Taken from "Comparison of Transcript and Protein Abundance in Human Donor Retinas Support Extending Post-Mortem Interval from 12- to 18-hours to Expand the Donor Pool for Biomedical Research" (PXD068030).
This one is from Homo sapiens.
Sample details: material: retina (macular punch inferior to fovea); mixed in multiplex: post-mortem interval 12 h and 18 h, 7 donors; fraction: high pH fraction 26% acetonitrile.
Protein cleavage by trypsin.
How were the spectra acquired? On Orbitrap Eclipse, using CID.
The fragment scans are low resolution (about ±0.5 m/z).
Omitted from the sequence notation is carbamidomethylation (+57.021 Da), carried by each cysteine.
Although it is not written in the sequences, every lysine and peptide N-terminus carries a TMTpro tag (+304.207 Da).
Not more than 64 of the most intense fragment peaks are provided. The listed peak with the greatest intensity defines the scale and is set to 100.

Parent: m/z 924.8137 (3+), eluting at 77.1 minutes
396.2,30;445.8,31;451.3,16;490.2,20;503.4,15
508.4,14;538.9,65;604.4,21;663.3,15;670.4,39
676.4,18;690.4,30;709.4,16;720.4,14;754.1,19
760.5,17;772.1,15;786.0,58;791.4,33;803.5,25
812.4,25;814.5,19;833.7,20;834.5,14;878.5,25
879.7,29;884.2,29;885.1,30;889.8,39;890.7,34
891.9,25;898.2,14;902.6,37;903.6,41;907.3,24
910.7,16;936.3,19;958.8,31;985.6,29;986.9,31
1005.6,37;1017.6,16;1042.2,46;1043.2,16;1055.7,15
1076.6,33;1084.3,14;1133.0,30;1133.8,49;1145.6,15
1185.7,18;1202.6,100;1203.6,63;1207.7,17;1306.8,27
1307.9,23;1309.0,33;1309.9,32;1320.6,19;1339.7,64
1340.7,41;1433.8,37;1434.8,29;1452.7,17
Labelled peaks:
490.2	y5
690.4	y7 +TV
803.5	y8 +I
902.6	y9 +V
1017.6	y10 +D
1145.6	y11 +Q
1202.6	y12 +G
1339.7	y13 +H
670.4	y13 2+
1452.7	y14 +L
1055.7	y21 2+
663.3	b4
720.4	b5 +G
791.4	b6 +A
1005.6	b8 +VD
503.4	b8 2+
1076.6	b9 +A
1207.7	b10 +M
604.4	b10 2+
1320.6	b11 +L
1433.8	b12 +L
786.0	b13 2+ +H
814.5	b14 2+ +G
878.5	b15 2+ +Q
936.3	b16 2+ +D
985.6	b17 2+ +V
1042.2	b18 2+ +I
1185.7	b21 2+ +TVS
1203.6	y12 isotope
1340.7	y13 isotope
1434.8	b12 isotope
Candidate: GTAEGAVDAMLLHGQDVITVSNGGR
Confidence in the match: confident, 99%
Not ruled out: none close
Modified residues: only the fixed ones; Chemical formula: C110[13C]7H195N33[15N]2O40S; Error: -0.1 ppm; Matched intensity: 53%; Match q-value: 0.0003; Protein: ER membrane protein complex subunit 1 (EMC1, Q8N766); Residues: 81-105; Species: Homo sapiens; Residues whose order the peaks leave open: G1-E4, V7-D8, T19-V20, N22-R25